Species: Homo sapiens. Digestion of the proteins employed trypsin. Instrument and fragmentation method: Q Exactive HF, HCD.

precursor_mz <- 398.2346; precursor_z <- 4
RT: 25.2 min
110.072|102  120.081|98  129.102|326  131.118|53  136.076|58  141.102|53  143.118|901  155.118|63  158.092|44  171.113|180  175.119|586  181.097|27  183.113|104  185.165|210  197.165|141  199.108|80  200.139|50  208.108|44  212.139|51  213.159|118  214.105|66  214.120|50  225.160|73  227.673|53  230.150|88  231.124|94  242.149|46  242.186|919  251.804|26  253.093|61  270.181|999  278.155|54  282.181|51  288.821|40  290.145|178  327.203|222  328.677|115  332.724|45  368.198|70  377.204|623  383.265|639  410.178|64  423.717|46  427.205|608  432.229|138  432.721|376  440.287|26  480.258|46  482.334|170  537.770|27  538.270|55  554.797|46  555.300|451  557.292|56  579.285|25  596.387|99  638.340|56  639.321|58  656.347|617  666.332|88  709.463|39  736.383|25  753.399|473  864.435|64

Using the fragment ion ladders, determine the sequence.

The precursor sits at m/z 398.2346 with charge 4+, so the neutral mass is 1588.909 Da.

y series | from C-terminus | start H2O + H+ (19.018):
y1 175.119: +156.101 = R
y2 290.145: +115.026 = D
y3 427.205: +137.060 = H
y4 555.300: +128.095 = K
y5 656.347: +101.047 = T
y6 753.399: +97.052 = P
Delta (MH+ - last y): 836.52 = a gap (residues unknown)

From a start of one proton (1.007), the b ions read from the N-terminal end:
b1 171.113: +170.106 = L/I with the terminal +57.02
b2 270.181: +99.068 = V
b3 383.265: +113.084 = L/I
b4 482.334: +99.069 = V
b6 709.463: +227.129 = a gap consistent with A + R, or L/I + N, or Q + V

b 709.463 plus y 753.399 differs from the neutral mass plus two protons by 128.06 = Q

The steps fix (cam)-LVLV<gap 227.129>QPTKHDR, where a mass stands for residues that they leave open. L is written for L/I.

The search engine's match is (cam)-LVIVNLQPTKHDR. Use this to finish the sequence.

NL accounts for the 227.129 gap (calc. 227.127).
The whole peptide comes to 1588.905 Da, against 1588.909 measured.

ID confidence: good
Labelled peaks:
110.072	Imm-H
143.118	a1+
158.092	y1-NH3+
171.113	b1+
175.119	y1+
181.097	int. PT-H2O
185.165	int. VI-CO
199.108	int. PT
212.139	int. TK-H2O
213.159	int. VI
214.105	y3++
214.120	int. VN
230.150	int. TK
242.149	int. LQ
242.186	a2+
251.804	y6+++
253.093	int. HD
270.181	b2+
278.155	y4++
290.145	y2+
327.203	int. IVN
328.677	y5++
368.198	y6-H2O++
377.204	y6++
383.265	b3+
410.178	y3-NH3+
427.205	y3+
432.229	y7-H2O++
432.721	y7-NH3++
440.287	int. IVNL
482.334	b4+
538.270	y4-NH3+
554.797	y9++
555.300	y4+
579.285	int. PTKHD
638.340	y5-H2O+
639.321	y5-NH3+
656.347	y5+
709.463	b6+
753.399	y6+
864.435	y7-NH3+